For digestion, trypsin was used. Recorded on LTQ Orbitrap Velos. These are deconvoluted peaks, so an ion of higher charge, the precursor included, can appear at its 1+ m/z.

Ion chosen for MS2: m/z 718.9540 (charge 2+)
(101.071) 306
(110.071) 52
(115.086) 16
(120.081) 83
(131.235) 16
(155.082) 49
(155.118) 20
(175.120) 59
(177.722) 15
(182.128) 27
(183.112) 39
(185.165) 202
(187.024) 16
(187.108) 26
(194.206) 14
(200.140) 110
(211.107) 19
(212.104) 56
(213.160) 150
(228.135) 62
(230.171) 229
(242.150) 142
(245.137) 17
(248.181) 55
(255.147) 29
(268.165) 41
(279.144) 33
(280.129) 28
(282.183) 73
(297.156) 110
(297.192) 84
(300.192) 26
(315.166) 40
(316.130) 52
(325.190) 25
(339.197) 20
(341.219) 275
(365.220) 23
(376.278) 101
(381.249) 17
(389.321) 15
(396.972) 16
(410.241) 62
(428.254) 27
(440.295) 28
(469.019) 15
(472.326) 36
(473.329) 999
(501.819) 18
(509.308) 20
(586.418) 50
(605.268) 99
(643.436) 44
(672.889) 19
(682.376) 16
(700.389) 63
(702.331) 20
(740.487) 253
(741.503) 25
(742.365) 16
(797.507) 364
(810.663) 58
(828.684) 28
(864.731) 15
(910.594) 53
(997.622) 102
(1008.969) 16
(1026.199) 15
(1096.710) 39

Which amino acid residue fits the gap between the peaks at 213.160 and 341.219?
The spacing of 128.059 matches glutamine (Q), whose residue mass is 128.059.

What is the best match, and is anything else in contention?
* VLQVSIGPGLPK(tmt) (99%)

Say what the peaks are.
473.329 y2 | 797.507 y6 | 101.071 Imm-Q | 341.219 b3 | 740.487 y5 | 230.171 cleaved tag | 185.165 a2 | 213.160 b2 | 242.150 internal LQ | 297.156 internal QVS-H2O | 200.140 internal QV-CO | 997.622 y8 | 376.278 y1 | 282.183 internal VSI-H2O | 228.135 internal QV | 212.104 internal GPG | 910.594 y7 | 586.418 y3 | 155.082 internal GP | 643.436 y4 | 268.165 internal IGP | 315.166 internal QVS | 1096.710 y9 | 440.295 b4 | 428.254 internal LQVS | 300.192 internal VSI | 187.108 internal VS | 325.190 internal IGPG | 365.220 internal PGLP | 509.308 b5-H2O

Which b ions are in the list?
b2, b3 and b4.

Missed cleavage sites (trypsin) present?
No missed sites.

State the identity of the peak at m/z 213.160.
The identity of the m/z 213.160 peak is b2: the first 2 residues (VL), charge 1+.